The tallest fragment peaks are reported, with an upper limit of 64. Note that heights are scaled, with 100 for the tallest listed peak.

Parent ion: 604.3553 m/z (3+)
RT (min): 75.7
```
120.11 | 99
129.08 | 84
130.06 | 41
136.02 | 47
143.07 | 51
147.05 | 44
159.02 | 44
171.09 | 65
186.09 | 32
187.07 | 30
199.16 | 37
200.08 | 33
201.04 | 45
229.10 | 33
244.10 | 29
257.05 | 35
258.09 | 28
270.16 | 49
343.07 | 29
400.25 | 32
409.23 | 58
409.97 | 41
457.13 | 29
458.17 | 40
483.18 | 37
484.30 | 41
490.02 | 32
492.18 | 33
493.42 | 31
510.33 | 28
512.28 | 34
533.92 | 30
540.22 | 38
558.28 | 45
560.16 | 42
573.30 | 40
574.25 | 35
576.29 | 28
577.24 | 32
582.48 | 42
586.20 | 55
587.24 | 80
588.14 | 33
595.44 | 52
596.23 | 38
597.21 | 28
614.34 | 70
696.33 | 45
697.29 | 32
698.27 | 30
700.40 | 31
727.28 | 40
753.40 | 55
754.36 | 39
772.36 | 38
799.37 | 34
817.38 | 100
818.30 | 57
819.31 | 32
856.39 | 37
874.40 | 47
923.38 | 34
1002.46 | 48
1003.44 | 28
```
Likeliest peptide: VAVLGAAGGIGQPM[Oxidation]SLLLK
Assignment confidence: 0.99
Other contenders: none close
PTMs: oxidation on M14 | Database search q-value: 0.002 | Taxon: Exaiptasia diaphana | Neutral mass: 1810.044 Da
Peak annotations: y1 (147.05); y4++ (244.10); y5 (573.30); y7 (817.38); y9 (1002.46); y10++ (558.28); y18++ (856.39); b2 (171.09); b3 (270.16); b9 (696.33); y1-H2O (129.08); a2 (143.07); y7 isotope (818.30); y9 isotope (1003.44)

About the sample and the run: Organism(s): Exaiptasia diaphana. Host fraction separated from symbionts by centrifugation, freeze-dried; proteins from metabolite-extraction pellet by filter-aided prep (SDC, reduction, alkylation, trypsin), C18 desalting; nanoLC C18 gradient, Orbitrap Fusion Lumos DDA top-20 HCD, ion-trap MS2. Conditions of this sample: material: host tissue fraction (symbionts removed). The sample was digested using trypsin. Measured on Orbitrap Fusion Lumos (HCD). Fragment tolerance: 0.5 m/z.